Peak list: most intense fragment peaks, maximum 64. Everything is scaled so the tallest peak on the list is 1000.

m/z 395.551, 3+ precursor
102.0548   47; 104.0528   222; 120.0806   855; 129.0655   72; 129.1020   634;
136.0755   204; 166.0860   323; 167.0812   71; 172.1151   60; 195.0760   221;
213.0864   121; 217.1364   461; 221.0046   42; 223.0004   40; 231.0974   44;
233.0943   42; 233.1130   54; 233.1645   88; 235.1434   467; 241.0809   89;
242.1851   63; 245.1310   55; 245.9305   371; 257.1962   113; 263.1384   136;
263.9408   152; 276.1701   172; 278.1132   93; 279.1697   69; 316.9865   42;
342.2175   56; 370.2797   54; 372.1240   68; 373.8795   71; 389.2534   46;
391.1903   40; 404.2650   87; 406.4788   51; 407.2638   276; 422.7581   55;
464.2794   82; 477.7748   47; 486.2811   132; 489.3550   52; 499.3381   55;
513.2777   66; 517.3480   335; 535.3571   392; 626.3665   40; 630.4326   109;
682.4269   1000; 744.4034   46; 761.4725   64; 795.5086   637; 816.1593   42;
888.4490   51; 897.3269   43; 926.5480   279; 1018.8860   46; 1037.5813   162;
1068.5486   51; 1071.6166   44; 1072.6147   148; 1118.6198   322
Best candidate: EEMIFKKLF
Posterior probability: 99%
Theoretical neutral mass: 1183.6311 Da; Cleavages seen: 7 of 8; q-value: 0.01; Protein's organism: Homo sapiens; Precursor neutral mass: 1183.631 Da; Residues the ladder does not order: none
Annotation: a1 at 102.05, imm(M) at 104.05, imm(F) at 120.08, y1 at 166.09, internal MI-CO at 217.14, a2 at 231.10, b2-H2O at 241.08, internal KL at 242.19, internal MI at 245.13, internal KK at 257.20, internal FK at 276.17, y2 at 279.17, internal KKL at 370.28, b3-H2O at 372.12, y3-H2O at 389.25, internal FKK at 404.27, y3 at 407.26, y4-H2O at 517.35, y4 at 535.36, y5 at 682.43, y6 at 795.51, y7 at 926.55, y8-H2O at 1037.58

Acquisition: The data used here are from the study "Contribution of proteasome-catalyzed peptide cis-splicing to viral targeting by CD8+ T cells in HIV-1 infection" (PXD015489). Biological source: Homo sapiens. Sample conditions: strain: C8166; material: T cell line cells; treatment: uninfected; extract: HLA class I-bound peptides (W6/32 immunoprecipitation). Take into account that no protease digestion was applied to these peptides. For these measurements the instrument was Orbitrap Fusion Lumos.